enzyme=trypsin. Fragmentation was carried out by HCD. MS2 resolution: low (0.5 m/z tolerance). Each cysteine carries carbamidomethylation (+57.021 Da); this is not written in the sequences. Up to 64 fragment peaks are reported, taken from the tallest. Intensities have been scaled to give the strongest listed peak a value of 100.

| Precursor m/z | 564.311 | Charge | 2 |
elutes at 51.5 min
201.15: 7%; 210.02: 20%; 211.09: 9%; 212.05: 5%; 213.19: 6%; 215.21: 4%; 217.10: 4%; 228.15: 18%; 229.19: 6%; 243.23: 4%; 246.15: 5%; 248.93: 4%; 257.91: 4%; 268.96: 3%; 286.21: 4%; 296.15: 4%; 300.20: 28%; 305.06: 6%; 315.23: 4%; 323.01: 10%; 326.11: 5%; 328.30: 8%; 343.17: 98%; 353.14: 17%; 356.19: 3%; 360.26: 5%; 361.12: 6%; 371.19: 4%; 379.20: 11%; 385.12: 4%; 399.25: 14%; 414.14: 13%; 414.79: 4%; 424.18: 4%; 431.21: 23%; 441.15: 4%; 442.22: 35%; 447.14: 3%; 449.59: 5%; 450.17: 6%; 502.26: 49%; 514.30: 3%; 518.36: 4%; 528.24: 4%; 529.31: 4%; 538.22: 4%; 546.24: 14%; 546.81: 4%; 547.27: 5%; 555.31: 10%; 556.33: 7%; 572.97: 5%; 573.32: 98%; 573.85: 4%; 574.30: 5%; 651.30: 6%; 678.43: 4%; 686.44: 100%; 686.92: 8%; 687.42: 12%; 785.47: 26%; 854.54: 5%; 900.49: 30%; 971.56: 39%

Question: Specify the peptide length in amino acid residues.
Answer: Residues: 11.

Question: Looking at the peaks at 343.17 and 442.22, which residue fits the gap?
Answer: Peak-to-peak difference 99.05; matches valine (V), residue mass 99.07.

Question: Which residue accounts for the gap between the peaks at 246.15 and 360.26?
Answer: The step is 114.11; asparagine (N) has residue mass 114.04 and matches it.

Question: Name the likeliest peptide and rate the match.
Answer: {"[Carbamyl]-LADVLAAANAR": "85%", "anything else": "15%"}

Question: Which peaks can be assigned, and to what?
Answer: 210.02 is b2-H2O; 228.15 is b2; 246.15 is y2; 315.23 is a3; 343.17 is b3; 360.26 is y3; 414.14 is y4-NH3 or a4; 424.18 is b4-H2O; 431.21 is y4; 442.22 is b4; 502.26 is y5; 573.32 is y6; 686.44 is y7; 785.47 is y8; 900.49 is y9; 971.56 is y10

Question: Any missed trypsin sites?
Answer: None present.

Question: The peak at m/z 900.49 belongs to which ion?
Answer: m/z 900.49 corresponds to y9, i.e. the last 9 residues (DVLAAANAR), charge 1+.

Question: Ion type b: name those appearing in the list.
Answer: b2, b3 and b4.